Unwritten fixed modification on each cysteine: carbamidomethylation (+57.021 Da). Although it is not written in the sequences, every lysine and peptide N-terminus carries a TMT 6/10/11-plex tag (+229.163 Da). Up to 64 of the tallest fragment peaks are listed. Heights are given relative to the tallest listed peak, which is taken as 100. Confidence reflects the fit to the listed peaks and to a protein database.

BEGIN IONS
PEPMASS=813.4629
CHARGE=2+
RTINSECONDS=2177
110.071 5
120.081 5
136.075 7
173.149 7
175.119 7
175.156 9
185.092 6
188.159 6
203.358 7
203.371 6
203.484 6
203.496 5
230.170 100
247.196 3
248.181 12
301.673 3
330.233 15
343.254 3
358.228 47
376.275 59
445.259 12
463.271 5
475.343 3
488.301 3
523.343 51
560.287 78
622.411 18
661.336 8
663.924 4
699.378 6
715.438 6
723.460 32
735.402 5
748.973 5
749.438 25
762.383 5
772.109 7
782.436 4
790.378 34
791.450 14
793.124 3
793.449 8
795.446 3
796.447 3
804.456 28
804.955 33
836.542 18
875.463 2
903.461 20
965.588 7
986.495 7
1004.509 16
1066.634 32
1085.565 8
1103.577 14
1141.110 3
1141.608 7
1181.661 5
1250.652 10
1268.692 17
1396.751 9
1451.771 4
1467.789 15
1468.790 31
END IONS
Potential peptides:
1) QSDTEITVFK | very strong
PTMs: only the fixed ones; Molecular formula: C67[13C]8H122N14[15N]2O23; Calculated monoisotopic mass: 1624.9078 Da; Precursor mass error: +2.1 ppm; Matched intensity: 72%; Cleavages seen: 9 of 9; Observed mass: 1624.911 Da; Order taken from the database: none
Ion assignments:
230.170  whole tag
560.287  b3
376.275  y1
523.343  y2
358.228  b1
790.378  b5
804.955  precursor-NH3++
1066.634  y7
723.460  y4
804.456  precursor-H2O++
903.461  b6
622.411  y3
836.542  y5
1268.692  y9
1004.509  b7
330.233  a1
1103.577  b8
445.259  b2
1250.652  b9
1085.565  b8-H2O
661.336  b4
965.588  y6
986.495  b7-H2O
1181.661  y8
120.081  F immonium
762.383  a5
875.463  a6

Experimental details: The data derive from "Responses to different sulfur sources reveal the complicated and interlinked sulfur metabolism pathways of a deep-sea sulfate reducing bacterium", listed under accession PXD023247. This sample is of Oceanidesulfovibrio marinus origin. Sample details: run type: fraction series; strain: CS1; material: cells. Protease for the digest: trypsin. The spectra come from Q Exactive Plus, and fragmentation was by HCD.